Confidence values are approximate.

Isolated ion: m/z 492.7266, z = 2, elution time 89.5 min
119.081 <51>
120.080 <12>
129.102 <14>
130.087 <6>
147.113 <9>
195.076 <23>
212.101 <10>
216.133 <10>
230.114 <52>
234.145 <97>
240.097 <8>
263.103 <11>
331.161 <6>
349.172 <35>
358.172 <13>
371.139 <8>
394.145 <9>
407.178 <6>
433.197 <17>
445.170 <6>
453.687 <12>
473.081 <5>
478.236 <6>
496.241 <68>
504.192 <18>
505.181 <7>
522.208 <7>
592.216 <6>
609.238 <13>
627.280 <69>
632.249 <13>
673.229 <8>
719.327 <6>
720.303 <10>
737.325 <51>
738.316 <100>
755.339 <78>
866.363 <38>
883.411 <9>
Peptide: TQQMFDSK [firm, 99%]
Modifications: none; Backbone bonds with an ion: 6 of 7; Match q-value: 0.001; Stretches of unproven order: T1-Q2
Fragment assignments:
119.081 <51> [?]
120.080 <12> [imm. F]
129.102 <14> [y1-H2O]
130.087 <6> [y1-NH3]
147.113 <9> [y1]
195.076 <23> [?]
212.101 <10> [b2-H2O]
216.133 <10> [y2-H2O]
230.114 <52> [b2]
234.145 <97> [y2]
240.097 <8> [?]
263.103 <11> [internal-FD]
331.161 <6> [y3-H2O]
349.172 <35> [y3]
358.172 <13> [b3]
371.139 <8> [?]
394.145 <9> [internal-MFD]
407.178 <6> [internal-QMF]
433.197 <17> [y7-H2O^2+]
445.170 <6> [?]
453.687 <12> [?]
473.081 <5> [?]
478.236 <6> [?]
496.241 <68> [y4]
504.192 <18> [?]
505.181 <7> [?]
522.208 <7> [?]
592.216 <6> [?]
609.238 <13> [?]
627.280 <69> [y5]
632.249 <13> [?]
673.229 <8> [?]
719.327 <6> [?]
720.303 <10> [?]
737.325 <51> [y6-H2O]
738.316 <100> [y6-NH3]
755.339 <78> [y6]
866.363 <38> [y7-NH3]
883.411 <9> [?]

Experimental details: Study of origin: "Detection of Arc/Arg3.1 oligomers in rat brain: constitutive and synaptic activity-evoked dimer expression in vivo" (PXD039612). The sample comes from Rattus norvegicus. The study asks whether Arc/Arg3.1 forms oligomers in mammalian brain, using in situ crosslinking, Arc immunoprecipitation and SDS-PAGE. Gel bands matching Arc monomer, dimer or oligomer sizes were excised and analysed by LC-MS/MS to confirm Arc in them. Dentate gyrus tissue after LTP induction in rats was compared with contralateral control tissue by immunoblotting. Enzymatic digestion was performed using trypsin. Fragment spectra were generated by HCD and measured on Orbitrap Exploris 480.